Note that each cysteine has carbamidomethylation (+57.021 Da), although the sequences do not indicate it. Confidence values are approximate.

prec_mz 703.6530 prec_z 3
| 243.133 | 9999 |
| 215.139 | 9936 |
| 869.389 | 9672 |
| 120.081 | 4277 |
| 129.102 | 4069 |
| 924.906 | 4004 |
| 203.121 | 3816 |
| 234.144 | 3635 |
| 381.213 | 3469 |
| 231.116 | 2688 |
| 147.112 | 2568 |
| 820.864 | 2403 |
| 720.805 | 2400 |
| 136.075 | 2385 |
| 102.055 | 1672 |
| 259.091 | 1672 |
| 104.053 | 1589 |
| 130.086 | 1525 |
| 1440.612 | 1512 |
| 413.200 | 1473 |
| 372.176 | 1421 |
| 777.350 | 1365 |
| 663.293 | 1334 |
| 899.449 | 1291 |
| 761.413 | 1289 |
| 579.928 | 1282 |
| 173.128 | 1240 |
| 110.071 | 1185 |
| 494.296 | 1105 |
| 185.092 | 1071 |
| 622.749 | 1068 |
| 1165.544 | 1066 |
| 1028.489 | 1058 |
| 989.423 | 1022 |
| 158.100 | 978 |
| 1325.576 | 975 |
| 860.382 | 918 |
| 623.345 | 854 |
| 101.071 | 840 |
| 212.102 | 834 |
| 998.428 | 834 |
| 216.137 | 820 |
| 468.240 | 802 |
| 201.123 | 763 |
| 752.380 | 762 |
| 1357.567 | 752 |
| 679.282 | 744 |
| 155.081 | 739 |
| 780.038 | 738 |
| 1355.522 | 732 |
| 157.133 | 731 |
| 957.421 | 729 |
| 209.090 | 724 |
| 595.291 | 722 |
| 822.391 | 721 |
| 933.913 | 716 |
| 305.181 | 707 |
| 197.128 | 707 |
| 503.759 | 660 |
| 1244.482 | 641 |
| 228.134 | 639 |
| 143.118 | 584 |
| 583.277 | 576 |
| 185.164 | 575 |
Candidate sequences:
1. IEEPSIDCHEFEELFSK	0.99
Theoretical neutral mass: 2107.9408 Da | Mass error: -1.7 ppm | Share of listed intensity explained: 76% | Cleavages seen: 16 of 16 | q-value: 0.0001 | From protein: Formin-2 (FMN2, Q9NZ56) | Protein positions: 1318-1334 | Observed mass: 2107.937 Da | Residues whose order the peaks leave open: none
Annotation:
immonium E 102.055
immonium H 110.071
immonium F 120.081
y1-H2O 129.102
y1-NH3 130.086
y1 147.112
SI-CO internal 173.128
PS internal 185.092
SI internal 201.123
a2 215.139
y2 234.144
b2 243.133
EE internal 259.091
b3 372.176
y3 381.213
PSID internal 413.200
y4 494.296
y14³⁺ 579.928
y9²⁺ 583.277
y5 623.345
y10²⁺ 663.293
b11²⁺ 679.282
y11²⁺ 720.805
y6 752.380
y12²⁺ 777.350
y13²⁺ 820.864
y14-H2O²⁺ 860.382
y14²⁺ 869.389
y7 899.449
y15-H2O²⁺ 924.906
y15²⁺ 933.913
y16-H2O²⁺ 989.423
y16²⁺ 998.428
y8 1028.489
y9 1165.544
y10 1325.576
b11 1357.567
y11 1440.612

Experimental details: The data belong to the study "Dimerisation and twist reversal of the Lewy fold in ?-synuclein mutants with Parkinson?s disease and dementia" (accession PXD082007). The analysed material came from Homo sapiens. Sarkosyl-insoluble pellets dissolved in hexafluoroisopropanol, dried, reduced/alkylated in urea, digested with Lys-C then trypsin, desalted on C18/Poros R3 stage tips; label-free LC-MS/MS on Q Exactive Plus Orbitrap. Conditions of this sample: material: brain; extract: sarkosyl-insoluble fraction; method: label-free LC-MS/MS, Q Exactive Plus. The enzyme used for digestion was trypsin. Ions fragmented via HCD.